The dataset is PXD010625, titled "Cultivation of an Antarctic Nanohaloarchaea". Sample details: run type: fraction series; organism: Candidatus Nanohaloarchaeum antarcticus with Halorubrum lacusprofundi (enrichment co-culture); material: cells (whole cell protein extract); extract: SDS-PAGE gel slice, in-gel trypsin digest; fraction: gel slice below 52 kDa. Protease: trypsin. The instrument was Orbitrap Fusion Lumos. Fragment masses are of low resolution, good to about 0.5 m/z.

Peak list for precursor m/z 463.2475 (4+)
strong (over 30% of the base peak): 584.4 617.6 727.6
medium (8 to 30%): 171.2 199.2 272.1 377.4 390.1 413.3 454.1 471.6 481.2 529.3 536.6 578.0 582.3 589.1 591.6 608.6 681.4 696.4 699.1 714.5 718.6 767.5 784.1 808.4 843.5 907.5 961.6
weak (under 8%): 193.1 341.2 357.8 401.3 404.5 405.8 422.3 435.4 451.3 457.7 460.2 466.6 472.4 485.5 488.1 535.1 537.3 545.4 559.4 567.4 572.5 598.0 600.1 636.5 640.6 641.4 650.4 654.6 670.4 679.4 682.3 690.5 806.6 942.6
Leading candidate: VAIIGYGSQGHAHANNLK
Assignment confidence: confident
Calculated mass: 1848.9595 Da; Explained intensity: 53%; Order not shown by the fragments: Y6-G7, G10-H11, A14-K18
Marked peaks: 559.4 is y5 | 696.4 is y6 | 767.5 is y7 | 961.6 is y9 | 481.2 is y9++ | 545.4 is y10++ | 589.1 is y11++ | 699.1 is y13++ | 727.6 is y14++ | 784.1 is y15++ | 584.4 is y17+++ | 171.2 is b2 | 578.0 is b12++ | 679.4 is y6-NH3 | 608.6 is y12-H2O++ | 718.6 is y14-H2O++ | 843.5 is b17-H2O++ | 617.6 is y12++ or b6